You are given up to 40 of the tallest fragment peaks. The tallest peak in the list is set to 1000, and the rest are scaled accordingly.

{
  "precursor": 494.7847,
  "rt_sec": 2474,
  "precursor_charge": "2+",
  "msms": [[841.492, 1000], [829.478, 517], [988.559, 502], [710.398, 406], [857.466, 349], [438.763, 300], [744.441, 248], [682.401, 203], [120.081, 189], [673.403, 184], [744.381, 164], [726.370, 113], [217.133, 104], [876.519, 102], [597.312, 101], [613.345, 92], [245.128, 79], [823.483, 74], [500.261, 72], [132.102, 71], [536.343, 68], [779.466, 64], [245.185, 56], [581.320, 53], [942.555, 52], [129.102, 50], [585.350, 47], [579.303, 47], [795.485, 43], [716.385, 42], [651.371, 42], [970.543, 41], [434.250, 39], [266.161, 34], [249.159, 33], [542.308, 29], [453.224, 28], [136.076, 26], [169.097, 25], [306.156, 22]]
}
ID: FPAHKYIL, near certain, 99%
Chemical formula: C50H73N11O10
Monoisotopic mass: 987.5542 Da
Error: +0.7 ppm
From protein: Inhibitor of Bruton tyrosine kinase (IBTK, Q9P2D0)
Protein's organism: Homo sapiens
Measured neutral mass: 987.555 Da
Fragment matches: 120.081 = Imm-F | 132.102 = y1 | 136.076 = Imm-Y | 169.097 = internal PA | 217.133 = a2 | 245.128 = b2 | 245.185 = y2 | 266.161 = internal HK | 306.156 = internal PAH | 434.250 = internal PAHK | 453.224 = b4 | 500.261 = internal AHKY | 536.343 = y4 | 542.308 = internal HKYI | 581.320 = b5 | 597.312 = internal PAHKY | 673.403 = y5 | 710.398 = internal PAHKYI | 716.385 = a6 | 726.370 = b6-H2O | 744.381 = b6 | 744.441 = y6 | 841.492 = y7 | 857.466 = b7 | 988.559 = prec

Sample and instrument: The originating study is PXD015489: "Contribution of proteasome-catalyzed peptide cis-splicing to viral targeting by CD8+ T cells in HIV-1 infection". Source species: Homo sapiens. The study asks whether proteasome-catalyzed peptide cis-splicing generates HLA class I-bound HIV-1 epitopes on infected cells. HLA-I peptides were immunoprecipitated from HIV-1-infected and uninfected human cell lines (C8166 T cells and CD4.221 single HLA allele transfectants) and sequenced de novo by LC-MS/MS to find spliced viral peptides. Protease: none. MS used: Orbitrap Fusion Lumos.